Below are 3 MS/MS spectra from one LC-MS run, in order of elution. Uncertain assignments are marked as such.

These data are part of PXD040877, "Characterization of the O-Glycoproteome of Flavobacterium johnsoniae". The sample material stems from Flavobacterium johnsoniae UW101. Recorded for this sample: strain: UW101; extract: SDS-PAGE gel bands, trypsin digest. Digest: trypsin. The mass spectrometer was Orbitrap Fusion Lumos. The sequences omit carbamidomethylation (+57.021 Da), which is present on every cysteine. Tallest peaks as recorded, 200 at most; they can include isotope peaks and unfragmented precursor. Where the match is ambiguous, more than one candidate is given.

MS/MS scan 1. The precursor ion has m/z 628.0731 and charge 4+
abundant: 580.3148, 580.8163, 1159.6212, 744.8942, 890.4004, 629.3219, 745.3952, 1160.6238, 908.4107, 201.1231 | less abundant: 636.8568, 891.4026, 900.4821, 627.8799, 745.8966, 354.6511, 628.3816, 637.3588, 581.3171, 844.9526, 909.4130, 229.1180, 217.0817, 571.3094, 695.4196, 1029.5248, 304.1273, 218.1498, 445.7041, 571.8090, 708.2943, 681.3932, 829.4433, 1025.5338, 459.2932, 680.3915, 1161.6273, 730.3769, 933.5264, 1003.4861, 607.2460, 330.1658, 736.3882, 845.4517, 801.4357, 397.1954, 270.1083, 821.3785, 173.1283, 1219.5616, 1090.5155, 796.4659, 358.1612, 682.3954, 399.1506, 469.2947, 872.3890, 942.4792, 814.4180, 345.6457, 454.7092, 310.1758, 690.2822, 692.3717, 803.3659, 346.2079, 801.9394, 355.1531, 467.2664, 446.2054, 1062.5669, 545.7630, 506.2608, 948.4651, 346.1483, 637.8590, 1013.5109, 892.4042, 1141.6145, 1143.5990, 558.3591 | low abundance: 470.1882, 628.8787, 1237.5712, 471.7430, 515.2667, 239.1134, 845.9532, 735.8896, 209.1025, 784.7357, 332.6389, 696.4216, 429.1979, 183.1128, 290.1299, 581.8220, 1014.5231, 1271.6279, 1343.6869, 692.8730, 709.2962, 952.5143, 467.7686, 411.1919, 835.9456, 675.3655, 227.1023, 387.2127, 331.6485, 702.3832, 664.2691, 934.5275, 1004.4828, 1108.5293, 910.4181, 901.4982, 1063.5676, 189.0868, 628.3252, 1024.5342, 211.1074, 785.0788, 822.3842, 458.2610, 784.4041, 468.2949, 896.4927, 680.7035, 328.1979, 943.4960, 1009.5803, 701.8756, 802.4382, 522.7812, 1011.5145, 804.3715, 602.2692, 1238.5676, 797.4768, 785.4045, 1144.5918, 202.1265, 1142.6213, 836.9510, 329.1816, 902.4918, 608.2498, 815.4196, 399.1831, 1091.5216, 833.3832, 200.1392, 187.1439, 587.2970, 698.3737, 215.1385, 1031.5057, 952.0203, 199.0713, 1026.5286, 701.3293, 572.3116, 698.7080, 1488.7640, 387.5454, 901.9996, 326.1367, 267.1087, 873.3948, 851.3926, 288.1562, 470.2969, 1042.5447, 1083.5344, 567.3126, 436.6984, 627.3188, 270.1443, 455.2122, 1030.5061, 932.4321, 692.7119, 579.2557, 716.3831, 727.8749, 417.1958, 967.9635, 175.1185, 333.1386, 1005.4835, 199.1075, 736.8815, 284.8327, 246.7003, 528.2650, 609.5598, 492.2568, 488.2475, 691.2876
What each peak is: 187.1439 is int(TL-CO); 189.0868 is int(SE-CO); 199.0713 is int(SE-H2O); 199.1075 is int(PE-CO); 200.1392 is y2-H2O; 201.1231 is y2-NH3; 202.1265 is y2-NH3 isotope; 209.1025 is int(AH); 215.1385 is int(TL); 217.0817 is int(SE); 218.1498 is y2; 227.1023 is int(PE); 239.1134 is int(HT); 267.1087 is int(EH); 270.1083 is b3; 270.1443 is int(SIS-H2O); 288.1562 is int(SIS); 304.1273 is b6++; 328.1979 is y3-H2O; 329.1816 is y3-NH3; 330.1658 is int(ISE); 345.6457 is b7-H2O++; 346.1483 is b7-H2O++ isotope; 346.2079 is y3; 354.6511 is b7++; 355.1531 is b7++ isotope; 387.2127 is y10+++; 387.5454 is y10+++ isotope; 399.1506 is b4; 411.1919 is b8++; 417.1958 is int(SISE); 445.7041 is b9-H2O++; 446.2054 is b9-H2O++ isotope; 454.7092 is b9++; 455.2122 is b9++ isotope; 458.2610 is y8-H2O++; 459.2932 is y4; 467.2664 is y8++; 467.7686 is y8++ isotope; 470.1882 is b5; 522.7812 is y9-H2O++; 545.7630 is b11-H2O++; 558.3591 is y5; 571.3094 is y10-H2O++; 571.8090 is y10-H2O++ isotope; 572.3116 is y10-H2O++ 2nd isotope; 579.2557 is a6; 580.3148 is y10++; 580.8163 is y10++ isotope; 581.3171 is y10++ 2nd isotope; 581.8220 is y10++ 3rd isotope; 602.2692 is int(PEHTH); 607.2460 is b6; 608.2498 is b6 isotope; 636.8568 is y11++; 637.3588 is y11++ isotope; 637.8590 is y11++ 2nd isotope; 680.7035 is y18+++; 690.2822 is b7-H2O; 691.2876 is b7-H2O isotope; 692.3717 is y12-H2O++; 692.8730 is y12-H2O++ isotope; 695.4196 is y6; 696.4216 is y6 isotope; 708.2943 is b7; 709.2962 is b7 isotope; 735.8896 is y13-H2O++; 736.3882 is y13-H2O++ isotope; 744.8942 is y13++; 745.3952 is y13++ isotope; 745.8966 is y13++ 2nd isotope; 796.4659 is y7; 801.4357 is y14++; 801.9394 is y14++ isotope; 802.4382 is y14++ 2nd isotope; 803.3659 is b8-H2O; 804.3715 is b8-H2O isotope; 821.3785 is b8; 822.3842 is b8 isotope; 835.9456 is y15-H2O++; 844.9526 is y15++; 845.4517 is y15++ isotope; 845.9532 is y15++ 2nd isotope; 890.4004 is b9-H2O; 891.4026 is b9-H2O isotope; 892.4042 is b9-H2O 2nd isotope; 901.4982 is y16++; 901.9996 is y16++ isotope; 908.4107 is b9; 909.4130 is b9 isotope; 910.4181 is b9 2nd isotope; 933.5264 is y8; 934.5275 is y8 isotope; 943.4960 is y17-NH3++; 952.0203 is y17++; 952.5143 is y17++ isotope; 1003.4861 is b10-H2O; 1004.4828 is b10-H2O isotope; 1005.4835 is b10-H2O 2nd isotope; 1062.5669 is y9; 1063.5676 is y9 isotope; 1090.5155 is b11-H2O; 1091.5216 is b11-H2O isotope; 1108.5293 is b11; 1141.6145 is y10-H2O; 1142.6213 is y10-H2O isotope; 1159.6212 is y10; 1160.6238 is y10 isotope; 1161.6273 is y10 2nd isotope; 1219.5616 is b12-H2O; 1237.5712 is b12; 1238.5676 is b12 isotope
Peptide matches:
1. [Delta:H(2)C(2)]-GGEEAHTLSISELPEHTHVLQAK [40%]

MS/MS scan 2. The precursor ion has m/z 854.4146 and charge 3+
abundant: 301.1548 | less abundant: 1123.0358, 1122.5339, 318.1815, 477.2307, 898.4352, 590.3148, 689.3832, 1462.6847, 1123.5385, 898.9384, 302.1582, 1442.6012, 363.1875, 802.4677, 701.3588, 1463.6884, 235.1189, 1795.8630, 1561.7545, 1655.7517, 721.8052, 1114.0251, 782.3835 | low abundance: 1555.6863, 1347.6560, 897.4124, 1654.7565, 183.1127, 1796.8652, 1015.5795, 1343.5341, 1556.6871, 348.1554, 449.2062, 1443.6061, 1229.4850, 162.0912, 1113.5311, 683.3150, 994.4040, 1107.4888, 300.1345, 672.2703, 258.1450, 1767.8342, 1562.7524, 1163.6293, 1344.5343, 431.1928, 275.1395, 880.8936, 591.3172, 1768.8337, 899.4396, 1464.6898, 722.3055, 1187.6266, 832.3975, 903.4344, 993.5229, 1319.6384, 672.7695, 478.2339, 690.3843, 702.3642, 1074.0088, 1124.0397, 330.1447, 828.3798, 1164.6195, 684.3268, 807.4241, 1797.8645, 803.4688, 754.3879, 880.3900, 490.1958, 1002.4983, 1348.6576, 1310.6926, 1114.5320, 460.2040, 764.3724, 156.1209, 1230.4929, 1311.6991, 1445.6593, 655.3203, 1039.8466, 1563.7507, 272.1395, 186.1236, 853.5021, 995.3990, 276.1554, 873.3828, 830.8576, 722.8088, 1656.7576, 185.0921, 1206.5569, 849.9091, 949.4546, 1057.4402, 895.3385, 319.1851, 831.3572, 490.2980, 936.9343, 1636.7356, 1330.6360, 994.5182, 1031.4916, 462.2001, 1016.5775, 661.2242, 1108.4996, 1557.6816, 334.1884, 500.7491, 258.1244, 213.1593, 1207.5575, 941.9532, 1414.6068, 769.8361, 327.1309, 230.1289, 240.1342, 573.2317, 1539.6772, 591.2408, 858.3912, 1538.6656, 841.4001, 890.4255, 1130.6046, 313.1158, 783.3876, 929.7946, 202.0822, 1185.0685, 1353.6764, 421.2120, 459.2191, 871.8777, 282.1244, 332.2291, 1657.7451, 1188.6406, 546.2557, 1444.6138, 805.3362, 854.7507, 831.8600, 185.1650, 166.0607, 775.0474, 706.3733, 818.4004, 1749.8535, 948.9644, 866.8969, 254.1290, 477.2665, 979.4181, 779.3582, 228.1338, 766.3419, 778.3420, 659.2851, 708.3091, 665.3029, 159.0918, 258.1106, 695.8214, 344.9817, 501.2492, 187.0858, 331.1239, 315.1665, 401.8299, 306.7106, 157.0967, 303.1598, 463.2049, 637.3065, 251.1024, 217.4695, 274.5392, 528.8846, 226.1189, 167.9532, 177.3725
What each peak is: 157.0967 is int(PS-CO); 162.0912 is a1; 185.0921 is int(PS); 185.1650 is int(VI-CO); 202.0822 is int(NS); 213.1593 is int(VI); 228.1338 is int(IN); 235.1189 is int(PH); 251.1024 is int(SY); 258.1450 is y2-H2O; 276.1554 is y2; 301.1548 is b2-NH3; 302.1582 is b2-NH3 isotope; 303.1598 is b2-NH3 2nd isotope; 313.1158 is int(NSE-H2O); 315.1665 is int(INS); 318.1815 is b2; 319.1851 is b2 isotope; 330.1447 is int(PSY-H2O); 331.1239 is int(NSE); 334.1884 is int(PHV); 348.1554 is int(PSY); 363.1875 is y3; 449.2062 is int(PSYT); 459.2191 is y4-H2O; 460.2040 is y4-NH3; 477.2307 is y4; 478.2339 is y4 isotope; 500.7491 is b8++; 501.2492 is b8++ isotope; 546.2557 is int(PSYTP); 590.3148 is y5; 591.3172 is y5 isotope; 683.3150 is int(PSYTPH); 689.3832 is y6; 690.3843 is y6 isotope; 802.4677 is y7; 803.4688 is y7 isotope; 830.8576 is b14++; 831.3572 is b14++ isotope; 831.8600 is b14++ 2nd isotope; 841.4001 is y15-NH3++; 849.9091 is y15++; 871.8777 is b15-NH3++; 880.3900 is b15++; 880.8936 is b15++ isotope; 898.4352 is y16++; 898.9384 is y16++ isotope; 899.4396 is y16++ 2nd isotope; 936.9343 is b16++; 948.9644 is y17++; 1015.5795 is y9; 1016.5775 is y9 isotope; 1074.0088 is y19++; 1113.5311 is y20-H2O++; 1114.0251 is y20-NH3++; 1114.5320 is y20-NH3++ isotope; 1122.5339 is y20++; 1123.0358 is y20++ isotope; 1123.5385 is y20++ 2nd isotope; 1124.0397 is y20++ 3rd isotope; 1130.6046 is y10; 1187.6266 is y11; 1330.6360 is y12-NH3; 1347.6560 is y12; 1348.6576 is y12 isotope; 1414.6068 is b12-NH3; 1445.6593 is y13-NH3; 1462.6847 is y13; 1463.6884 is y13 isotope; 1464.6898 is y13 2nd isotope; 1561.7545 is y14; 1562.7524 is y14 isotope; 1563.7507 is y14 2nd isotope; 1795.8630 is y16; 1796.8652 is y16 isotope; 1797.8645 is y16 2nd isotope
Peptide matches:
1. [Delta:H(2)C(2)]-YKPSYTPHVDCGDNVIVINSEK [30%]

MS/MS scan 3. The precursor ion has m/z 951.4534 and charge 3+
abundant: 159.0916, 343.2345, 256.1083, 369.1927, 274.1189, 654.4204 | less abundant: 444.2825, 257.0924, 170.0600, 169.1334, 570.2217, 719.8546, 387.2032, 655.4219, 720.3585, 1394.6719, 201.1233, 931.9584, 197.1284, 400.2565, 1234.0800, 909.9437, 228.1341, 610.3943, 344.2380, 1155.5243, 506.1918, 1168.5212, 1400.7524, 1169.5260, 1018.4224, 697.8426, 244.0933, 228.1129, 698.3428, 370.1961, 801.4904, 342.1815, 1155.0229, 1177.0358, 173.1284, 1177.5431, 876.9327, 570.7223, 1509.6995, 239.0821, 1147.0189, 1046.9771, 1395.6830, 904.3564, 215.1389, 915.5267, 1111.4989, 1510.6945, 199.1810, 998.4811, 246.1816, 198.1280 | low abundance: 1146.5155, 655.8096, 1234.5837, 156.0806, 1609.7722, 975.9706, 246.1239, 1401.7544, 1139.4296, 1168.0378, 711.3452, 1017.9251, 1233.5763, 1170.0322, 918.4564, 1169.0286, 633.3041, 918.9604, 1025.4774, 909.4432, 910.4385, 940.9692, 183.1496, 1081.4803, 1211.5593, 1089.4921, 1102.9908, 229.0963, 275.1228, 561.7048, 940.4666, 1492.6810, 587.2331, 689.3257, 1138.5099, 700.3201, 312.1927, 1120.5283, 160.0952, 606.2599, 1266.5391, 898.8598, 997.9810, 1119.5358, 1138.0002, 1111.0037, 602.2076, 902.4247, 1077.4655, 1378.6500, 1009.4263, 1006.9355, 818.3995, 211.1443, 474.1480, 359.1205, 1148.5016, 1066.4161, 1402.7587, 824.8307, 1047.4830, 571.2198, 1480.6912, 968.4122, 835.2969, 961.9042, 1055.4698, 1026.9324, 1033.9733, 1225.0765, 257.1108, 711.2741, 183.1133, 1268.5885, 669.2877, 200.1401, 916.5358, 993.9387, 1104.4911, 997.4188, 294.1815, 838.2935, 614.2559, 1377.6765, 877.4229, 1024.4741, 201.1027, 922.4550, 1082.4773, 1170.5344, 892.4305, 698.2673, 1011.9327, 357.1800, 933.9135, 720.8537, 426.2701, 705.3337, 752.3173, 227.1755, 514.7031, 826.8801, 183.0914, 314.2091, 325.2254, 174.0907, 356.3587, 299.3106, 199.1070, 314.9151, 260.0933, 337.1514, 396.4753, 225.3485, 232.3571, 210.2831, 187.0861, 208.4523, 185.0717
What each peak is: 159.0916 is W immonium; 160.0952 is W immonium isotope; 169.1334 is int(PV-CO); 173.1284 is int(SL-CO); 183.1133 is int(SL-H2O); 183.1496 is int(PI-CO); 197.1284 is int(PV); 199.1070 is int(TP); 199.1810 is int(LL-CO); 200.1401 is int(LN-CO); 201.1233 is int(SL); 211.1443 is int(PI); 215.1389 is int(IT); 227.1755 is int(LL); 228.1341 is int(LN); 244.0933 is int(NE); 246.1239 is a2; 246.1816 is y2; 256.1083 is b2-H2O; 257.1108 is b2-H2O isotope; 274.1189 is b2; 275.1228 is b2 isotope; 294.1815 is int(PIT-H2O); 312.1927 is int(PIT); 314.2091 is int(SLL); 325.2254 is y3-H2O; 343.2345 is y3; 344.2380 is y3 isotope; 357.1800 is int(LNE); 359.1205 is int(NED); 369.1927 is b3-H2O; 370.1961 is b3-H2O isotope; 387.2032 is b3; 426.2701 is y4-H2O; 444.2825 is y4; 654.4204 is y6; 655.4219 is y6 isotope; 801.4904 is y7; 915.5267 is y8; 916.5358 is y8 isotope; 997.9810 is y18++; 998.4811 is y18++ isotope; 1046.9771 is y19-NH3++; 1047.4830 is y19-NH3++ isotope; 1111.0037 is y20-H2O++; 1111.4989 is y20-H2O++ isotope; 1139.4296 is b9; 1168.0378 is y21-H2O++; 1168.5212 is y21-NH3++; 1169.0286 is y21-NH3++ isotope; 1169.5260 is y21-NH3++ 2nd isotope; 1170.0322 is y21-NH3++ 3rd isotope; 1177.0358 is y21++; 1177.5431 is y21++ isotope; 1233.5763 is y22++; 1234.0800 is y22++ isotope; 1234.5837 is y22++ 2nd isotope; 1400.7524 is y13; 1401.7544 is y13 isotope; 1402.7587 is y13 2nd isotope
Peptide matches:
1. WSLLNEDDQVVDSGNNLNFPITPVK with a calcium ion in place of two protons (+37.947 Da); the site is not settled [90%]
Protein: Two component regulator three Y domain protein (Fjoh_0602, A5FMD2)